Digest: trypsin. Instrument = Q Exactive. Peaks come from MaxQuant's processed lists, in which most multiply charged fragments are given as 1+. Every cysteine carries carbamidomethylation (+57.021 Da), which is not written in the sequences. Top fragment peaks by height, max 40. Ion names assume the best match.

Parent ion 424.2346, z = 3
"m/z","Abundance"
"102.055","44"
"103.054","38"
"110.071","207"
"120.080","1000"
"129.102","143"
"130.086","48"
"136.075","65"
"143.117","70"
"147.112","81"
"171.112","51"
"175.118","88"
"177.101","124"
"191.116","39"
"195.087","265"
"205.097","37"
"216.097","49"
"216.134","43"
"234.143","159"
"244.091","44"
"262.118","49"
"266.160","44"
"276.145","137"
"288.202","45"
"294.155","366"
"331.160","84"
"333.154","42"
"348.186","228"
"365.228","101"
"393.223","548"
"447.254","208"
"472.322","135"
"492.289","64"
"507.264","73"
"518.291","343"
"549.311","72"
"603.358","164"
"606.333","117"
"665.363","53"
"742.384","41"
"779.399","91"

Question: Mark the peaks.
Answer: 110.071: imm(H) | 120.080: imm(F) | 129.102: y1-H2O | 130.086: y1-NH3 | 143.117: int(AV-CO) | 147.112: y1 | 171.112: int(AV) | 177.101: int(GF-CO) | 195.087: b2 | 205.097: int(GF) | 216.134: y2-H2O | 234.143: y2 | 262.118: int(GGF) | 266.160: a3 | 276.145: b3-H2O | 294.155: b3 | 331.160: y3-NH3 | 333.154: int(GGFA) | 348.186: y3 | 365.228: a4 | 393.223: b4 | 447.254: y4 | 492.289: b5 | 518.291: y5 | 549.311: b6 | 606.333: b7 | 665.363: y6 | 779.399: y8

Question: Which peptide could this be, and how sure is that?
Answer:
- HGVVVGGFAVNSK, 99%